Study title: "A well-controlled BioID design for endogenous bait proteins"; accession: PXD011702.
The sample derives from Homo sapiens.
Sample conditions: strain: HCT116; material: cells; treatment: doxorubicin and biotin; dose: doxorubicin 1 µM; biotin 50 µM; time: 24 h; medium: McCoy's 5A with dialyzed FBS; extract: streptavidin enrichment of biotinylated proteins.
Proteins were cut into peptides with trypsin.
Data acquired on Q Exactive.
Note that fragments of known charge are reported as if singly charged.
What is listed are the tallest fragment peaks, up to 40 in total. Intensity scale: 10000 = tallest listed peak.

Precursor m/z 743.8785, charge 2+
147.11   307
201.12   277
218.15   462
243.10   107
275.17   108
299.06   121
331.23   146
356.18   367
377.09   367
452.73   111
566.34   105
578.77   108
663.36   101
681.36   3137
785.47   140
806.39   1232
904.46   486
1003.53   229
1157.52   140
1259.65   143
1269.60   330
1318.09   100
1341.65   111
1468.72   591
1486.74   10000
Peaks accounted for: 147.11 (y1+ +K) | 218.15 (y2+ +A) | 331.23 (y3+ +L) | 806.39 (y7+) | 566.34 (b6+) | 681.36 (b7+ +D) | 578.77 (b11++) | 1269.60 (b12+ +L) | 201.12 (y2-NH3+) | 663.36 (b7-H2O+) | 1486.74 (p+) | 377.09 (int PGC[Cysteinyl])
Peptide call: RPGAALDPGC[Cysteinyl]VLAK
Confidence: doubtful
Not ruled out: nothing close
Observed mass: 1485.742 Da